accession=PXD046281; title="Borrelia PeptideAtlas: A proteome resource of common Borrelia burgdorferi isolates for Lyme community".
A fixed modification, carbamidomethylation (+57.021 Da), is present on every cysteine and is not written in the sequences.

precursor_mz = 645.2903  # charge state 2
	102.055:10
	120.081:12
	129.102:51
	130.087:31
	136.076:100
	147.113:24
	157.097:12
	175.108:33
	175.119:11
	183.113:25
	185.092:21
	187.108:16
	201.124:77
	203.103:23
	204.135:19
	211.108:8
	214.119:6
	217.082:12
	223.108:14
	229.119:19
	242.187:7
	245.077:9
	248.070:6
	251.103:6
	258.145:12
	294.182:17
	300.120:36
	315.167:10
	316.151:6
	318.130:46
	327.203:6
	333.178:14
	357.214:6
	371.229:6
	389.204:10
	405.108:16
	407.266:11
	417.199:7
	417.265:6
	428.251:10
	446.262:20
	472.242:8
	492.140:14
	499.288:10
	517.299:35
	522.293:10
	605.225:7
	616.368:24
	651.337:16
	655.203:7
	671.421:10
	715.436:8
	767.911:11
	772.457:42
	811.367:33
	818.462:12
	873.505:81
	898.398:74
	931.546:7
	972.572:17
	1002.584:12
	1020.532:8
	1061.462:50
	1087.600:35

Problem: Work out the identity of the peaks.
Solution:
102.055: a1
120.081: immonium F
129.102: y1-H2O
130.087: y1-NH3
136.076: immonium Y
147.113: y1
201.124: a2
211.108: b2-H2O
229.119: b2
294.182: y2
405.108: internal-CED
407.266: y3
492.140: internal-SCED
522.293: y4
651.337: y5
811.367: y6
898.398: y7
1061.462: y8

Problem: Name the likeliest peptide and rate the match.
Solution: {"EVYSCEDLFK": "99%"}

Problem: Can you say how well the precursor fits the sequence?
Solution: Calculated m/z: 645.2896; error: +1.2 ppm.

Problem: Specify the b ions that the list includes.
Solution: b2.

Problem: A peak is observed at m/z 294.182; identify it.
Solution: Ion y2 is the peak at m/z 294.182: the last 2 residues (FK), charge 1+.

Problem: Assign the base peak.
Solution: You are looking at immonium Y at m/z 136.076, which corresponds to the immonium ion of tyrosine.